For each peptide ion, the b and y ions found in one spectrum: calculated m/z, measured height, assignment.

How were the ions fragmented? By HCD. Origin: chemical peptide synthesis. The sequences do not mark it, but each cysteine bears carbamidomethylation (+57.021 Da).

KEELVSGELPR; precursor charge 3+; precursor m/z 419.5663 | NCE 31
136.589 5 y2++
175.119 55 y1
193.132 4 y3++
257.653 1 y4++
258.145 15 b2
272.172 97 y2
286.164 6 y5++
329.680 7 y6++
343.690 2 b6++
379.214 3 y7++
385.256 57 y3
387.187 22 b3
500.271 74 b4
500.277 74 y9++
514.298 36 y4
571.320 88 y5
599.340 52 b5
658.352 100 y6
686.372 10 b6
743.393 5 b7
757.420 2 y7
870.504 3 y8
872.436 12 b8

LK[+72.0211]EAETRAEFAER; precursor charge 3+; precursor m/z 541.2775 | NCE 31
175.119 24 y1
304.162 2 y2
314.207 16 b2
375.199 2 y3
439.728 2 y7++
443.250 4 b3
490.251 16 y8++
522.267 6 y4
550.783 1 b9++
554.773 1 y9++
590.291 33 y10++
643.330 1 b5
651.310 3 y5
654.813 100 y11++
722.347 3 y6
754.871 53 y12++
900.479 1 b7
1100.558 1 b9

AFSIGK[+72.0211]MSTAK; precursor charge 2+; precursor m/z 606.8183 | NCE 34
147.113 19 y1
218.150 5 y2
219.113 30 b2
306.145 20 b3
319.198 5 y3
397.707 2 y7++
406.230 18 y4
454.250 3 y8++
537.270 18 y5
571.300 2 y10++
737.386 11 y6
794.408 100 y7
907.492 23 y8
994.524 53 y9

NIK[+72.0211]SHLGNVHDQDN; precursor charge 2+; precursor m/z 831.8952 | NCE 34
133.061 23 y1
228.134 40 b2
248.088 25 y2
376.146 14 y3
428.250 97 b3
468.749 4 b8++
491.173 12 y4
515.282 22 b4
574.758 11 y10++
586.812 11 b10++
618.274 11 y11++
628.232 100 y5
644.326 31 b11++
652.341 31 b5
708.355 9 b12++
718.332 20 y12++
727.301 20 y6
765.425 42 b6
765.868 24 b13++
774.874 12 y13++
822.447 18 b7
841.344 7 y7
898.365 71 y8
936.490 43 b8
1011.449 44 y9
1035.558 60 b9
1148.508 47 y10
1172.617 13 b10
1235.540 78 y11
1287.644 17 b11
1435.656 41 y12

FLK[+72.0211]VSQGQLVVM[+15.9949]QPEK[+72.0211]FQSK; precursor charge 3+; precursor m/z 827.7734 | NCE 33
147.113 20 y1
234.145 18 y2
261.160 9 b2
362.203 10 y3
416.732 5 b7++
461.276 48 b3
468.245 19 y7++
480.761 10 b8++
509.272 23 y4
537.303 6 b9++
560.344 15 b4
709.388 16 y5
775.435 7 b6
832.456 9 b7
838.430 10 y6
935.483 100 y7
960.515 23 b8
1063.542 10 y8
1073.599 15 b9
1172.667 7 b10
1210.577 22 y9
1309.646 23 y10
1408.714 8 y11

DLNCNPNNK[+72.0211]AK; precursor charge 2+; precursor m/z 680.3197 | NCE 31
147.113 69 y1
218.150 31 y2
229.118 54 b2
343.161 26 b3
372.206 23 y6++
418.266 16 y3
532.309 13 y4
714.288 2 b6
743.405 100 y6
828.331 3 b7
857.448 45 y7
942.373 1 b8
1131.521 1 y9